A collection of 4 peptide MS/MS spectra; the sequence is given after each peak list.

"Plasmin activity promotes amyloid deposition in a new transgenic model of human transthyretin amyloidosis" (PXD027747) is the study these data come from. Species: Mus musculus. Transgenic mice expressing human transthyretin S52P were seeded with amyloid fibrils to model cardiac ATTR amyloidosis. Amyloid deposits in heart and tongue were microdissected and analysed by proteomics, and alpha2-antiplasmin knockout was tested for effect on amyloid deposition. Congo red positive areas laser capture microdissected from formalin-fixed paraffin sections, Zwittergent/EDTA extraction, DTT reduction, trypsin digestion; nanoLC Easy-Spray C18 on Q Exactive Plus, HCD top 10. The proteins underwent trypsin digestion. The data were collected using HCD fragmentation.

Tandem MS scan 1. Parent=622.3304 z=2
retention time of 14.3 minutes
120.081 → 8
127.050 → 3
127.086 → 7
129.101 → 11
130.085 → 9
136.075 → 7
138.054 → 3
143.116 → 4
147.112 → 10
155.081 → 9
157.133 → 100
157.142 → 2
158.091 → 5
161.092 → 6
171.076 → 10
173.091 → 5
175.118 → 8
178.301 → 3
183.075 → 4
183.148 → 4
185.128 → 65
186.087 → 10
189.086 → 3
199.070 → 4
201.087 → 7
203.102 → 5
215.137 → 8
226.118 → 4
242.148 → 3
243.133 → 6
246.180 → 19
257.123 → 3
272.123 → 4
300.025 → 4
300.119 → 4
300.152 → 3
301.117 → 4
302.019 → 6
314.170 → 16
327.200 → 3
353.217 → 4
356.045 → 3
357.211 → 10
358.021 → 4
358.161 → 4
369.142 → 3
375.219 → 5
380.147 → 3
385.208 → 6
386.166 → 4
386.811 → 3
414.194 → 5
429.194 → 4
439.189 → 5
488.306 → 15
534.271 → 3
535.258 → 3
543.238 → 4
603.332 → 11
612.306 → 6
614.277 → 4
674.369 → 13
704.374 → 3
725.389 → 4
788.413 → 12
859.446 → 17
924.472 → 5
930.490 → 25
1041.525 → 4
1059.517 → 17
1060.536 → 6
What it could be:
1) ALEAANADLEVK (0.95)
2) ALEAANGELEVK (0.05)
PTMs: none
Error: +0.5 ppm
Peak labels (first sequence):
y1-H2O	129.10
y1-NH3	130.09
y1	147.11
a2	157.13
int. AN-CO	158.09
int. EA-CO	173.09
int. EA-H2O	183.08
b2	185.13
int. AN	186.09
int. EA	201.09
int. LE-CO	215.14
int. LE	243.13
y2	246.18
int. AAN	257.12
int. EAA	272.12
int. ADL	300.15
b3	314.17
y3-H2O	357.21
int. DLE	358.16
y3	375.22
b4	385.21
int. EAAN	386.17
int. NADL	414.19
int. ADLE	429.19
y4	488.31
y5	603.33
y6	674.37
y7	788.41
y8	859.45
y9	930.49
y10-H2O	1041.53
y10	1059.52

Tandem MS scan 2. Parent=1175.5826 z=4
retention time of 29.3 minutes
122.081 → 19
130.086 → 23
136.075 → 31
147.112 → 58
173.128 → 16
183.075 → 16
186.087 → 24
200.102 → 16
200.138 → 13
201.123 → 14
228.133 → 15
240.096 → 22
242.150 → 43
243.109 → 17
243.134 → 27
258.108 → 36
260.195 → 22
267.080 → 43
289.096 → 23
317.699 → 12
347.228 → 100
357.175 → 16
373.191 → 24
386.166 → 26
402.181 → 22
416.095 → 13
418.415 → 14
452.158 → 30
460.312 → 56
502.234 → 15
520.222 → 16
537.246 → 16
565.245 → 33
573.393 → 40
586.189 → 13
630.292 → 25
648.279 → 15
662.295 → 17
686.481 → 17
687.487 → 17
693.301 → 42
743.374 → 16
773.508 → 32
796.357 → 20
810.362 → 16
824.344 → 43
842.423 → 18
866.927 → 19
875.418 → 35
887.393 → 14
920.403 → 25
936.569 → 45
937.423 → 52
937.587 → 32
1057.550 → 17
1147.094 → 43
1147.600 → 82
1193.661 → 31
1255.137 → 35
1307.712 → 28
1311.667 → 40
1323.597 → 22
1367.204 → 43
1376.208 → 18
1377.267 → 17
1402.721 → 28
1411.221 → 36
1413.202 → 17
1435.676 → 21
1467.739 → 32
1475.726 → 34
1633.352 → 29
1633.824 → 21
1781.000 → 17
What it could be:
1) YCGQLQMIQEQISNLEAQITDVRQEIECQNQEYSLLLSIK (0.99)
PTMs: none
Error: +0.7 ppm
Peak labels:
y1-NH3	130.09
Imm-Y	136.08
y1	147.11
int. IS-CO	173.13
int. GQ	186.09
int. AQ	200.10
int. NL-CO	200.14
int. IS	201.12
int. NL	228.13
int. QE-H2O	240.10
int. QL	242.15
int. QN	243.11
int. LE	243.13
int. QE	258.11
y2	260.20
b2	267.08
int. CGQ	289.10
y3	347.23
int. NLE	357.18
int. LQM	373.19
int. QEQ	386.17
int. CGQL	402.18
b4	452.16
y4	460.31
int. MIQE	502.23
a5	537.25
b5	565.25
y5	573.39
y6	686.48
b6	693.30
y7	773.51
b7	824.34
b8-NH3	920.40
y8	936.57
b8	937.42
y19^2+	1147.09
y19^2+ isotope	1147.60
y10	1193.66
y21^2+	1255.14
y11	1307.71
y22^2+	1311.67
y23-NH3^2+	1367.20
y24-NH3^2+	1402.72
y24^2+	1411.22
b12	1435.68
y25^2+	1475.73

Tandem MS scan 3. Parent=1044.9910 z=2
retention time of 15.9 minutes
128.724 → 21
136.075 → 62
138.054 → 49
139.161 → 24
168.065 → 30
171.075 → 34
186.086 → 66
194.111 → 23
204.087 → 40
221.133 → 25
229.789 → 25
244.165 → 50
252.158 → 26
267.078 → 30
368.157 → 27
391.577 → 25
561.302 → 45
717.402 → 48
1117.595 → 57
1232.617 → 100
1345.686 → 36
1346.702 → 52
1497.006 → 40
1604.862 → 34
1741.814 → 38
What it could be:
1) GQYCYELDETAVRPGYPK (0.90)
PTMs: none
Error: +2.5 ppm
Peak labels:
Imm-Y	136.08
b2	186.09
y2	244.17
int. YC	267.08
y5	561.30
y6	717.40
y10	1117.60
y11	1232.62
y12	1345.69

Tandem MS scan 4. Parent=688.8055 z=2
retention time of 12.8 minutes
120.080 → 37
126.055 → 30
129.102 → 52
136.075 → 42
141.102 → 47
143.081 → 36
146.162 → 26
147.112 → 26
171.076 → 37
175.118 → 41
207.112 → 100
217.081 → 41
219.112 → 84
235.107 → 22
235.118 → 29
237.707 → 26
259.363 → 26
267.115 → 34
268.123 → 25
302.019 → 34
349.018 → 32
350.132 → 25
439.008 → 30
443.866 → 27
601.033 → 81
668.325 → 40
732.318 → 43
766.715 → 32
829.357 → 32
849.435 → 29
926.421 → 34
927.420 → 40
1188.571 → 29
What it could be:
1) SFDTPPPPM(ox)DEK (0.85)
PTMs: oxidation on M9
Error: -0.1 ppm
Peak labels:
Imm-F	120.08
y1-H2O	129.10
y1	147.11
a2	207.11
b2	235.11
b3	350.13
y6-CH4SO	668.33
y6	732.32
y8	926.42
y8 isotope	927.42